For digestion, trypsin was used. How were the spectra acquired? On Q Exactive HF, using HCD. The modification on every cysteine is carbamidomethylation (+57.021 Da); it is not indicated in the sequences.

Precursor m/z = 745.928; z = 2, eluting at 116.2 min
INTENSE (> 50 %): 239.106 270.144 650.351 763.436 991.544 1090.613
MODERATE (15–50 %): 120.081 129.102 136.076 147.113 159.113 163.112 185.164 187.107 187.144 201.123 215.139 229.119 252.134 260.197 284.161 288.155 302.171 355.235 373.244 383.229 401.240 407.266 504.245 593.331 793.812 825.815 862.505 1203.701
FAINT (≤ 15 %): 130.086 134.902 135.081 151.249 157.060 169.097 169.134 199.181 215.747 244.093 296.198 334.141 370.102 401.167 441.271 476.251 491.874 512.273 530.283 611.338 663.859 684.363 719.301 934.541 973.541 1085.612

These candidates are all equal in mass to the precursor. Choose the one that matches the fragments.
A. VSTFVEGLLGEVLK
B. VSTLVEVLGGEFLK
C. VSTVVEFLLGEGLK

VSTLVEVLGGEFLK, candidate B. Matched b and y ions stand at 5 for A, 13 for B and 5 for C.

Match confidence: 0.99
Marked peaks:
991.54,y9
650.35,y6
270.14,b3-H2O
1090.61,y10
763.44,y7
120.08,imm. F
187.14,int. TL-CO
862.51,y8
383.23,b4-H2O
215.14,int. TL
129.10,y1-H2O
147.11,y1
284.16,int. STL-H2O
401.24,b4
1203.70,y11
159.11,a2
229.12,int. VE
407.27,y3
201.12,int. VE-CO
288.16,b3
593.33,y5
302.17,int. STL
373.24,a4
187.11,b2
260.20,y2
130.09,y1-NH3
244.09,int. GGE
334.14,int. GEF
169.10,b2-H2O
441.27,int. LVEV
973.54,y9-H2O
611.34,b6-H2O